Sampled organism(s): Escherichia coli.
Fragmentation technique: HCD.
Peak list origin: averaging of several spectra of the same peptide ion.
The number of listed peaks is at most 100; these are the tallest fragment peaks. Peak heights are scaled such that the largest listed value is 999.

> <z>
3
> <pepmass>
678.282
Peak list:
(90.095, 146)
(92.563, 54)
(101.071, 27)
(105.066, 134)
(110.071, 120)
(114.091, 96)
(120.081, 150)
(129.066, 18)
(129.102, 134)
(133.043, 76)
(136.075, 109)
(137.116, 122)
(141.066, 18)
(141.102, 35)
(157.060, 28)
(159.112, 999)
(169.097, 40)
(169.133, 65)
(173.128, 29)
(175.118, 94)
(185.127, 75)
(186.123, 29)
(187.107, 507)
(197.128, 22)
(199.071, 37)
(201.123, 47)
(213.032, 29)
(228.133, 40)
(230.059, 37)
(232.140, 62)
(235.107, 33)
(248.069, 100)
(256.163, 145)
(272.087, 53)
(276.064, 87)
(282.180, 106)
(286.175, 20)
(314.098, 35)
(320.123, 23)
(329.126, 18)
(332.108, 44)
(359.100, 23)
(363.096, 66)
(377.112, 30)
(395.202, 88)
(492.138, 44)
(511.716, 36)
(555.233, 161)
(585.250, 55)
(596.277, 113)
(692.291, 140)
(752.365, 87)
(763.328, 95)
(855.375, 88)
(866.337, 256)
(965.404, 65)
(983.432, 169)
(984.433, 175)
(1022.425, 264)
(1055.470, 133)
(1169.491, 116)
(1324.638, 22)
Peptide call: SVVSC(cam)DTDFGVCAHC(cam)YGR (confident, 99%)
Elemental formula: C83H125N25O29S3; Intensity explained: 63%; Bond coverage: 12 of 17; Taxon: Escherichia coli; Residues whose order the peaks leave open: S1-V2, S4-D8
Peak assignments: 110.071 is imm. H, 120.081 is imm. F, 133.043 is imm. C(cam), 136.075 is imm. Y, 159.112 is a2, 169.097 is b2-H2O, 175.118 is y1, 187.107 is b2, 230.059 is int(SC(cam)-H2O), 232.140 is y2, 248.069 is int(SC(cam)), 276.064 is int(C(cam)D), 286.175 is b3, 314.098 is int(DTD-H2O), 320.123 is int(DFG), 332.108 is int(DTD), 359.100 is int(C(cam)DT-H2O), 363.096 is int(SC(cam)D), 377.112 is int(C(cam)DT), 395.202 is y3, 492.138 is int(C(cam)DTD), 511.716 is y9(2+), 555.233 is y4, 585.250 is y10(2+), 692.291 is y5, 763.328 is y6, 866.337 is y7, 965.404 is y8, 1022.425 is y9, 1169.491 is y10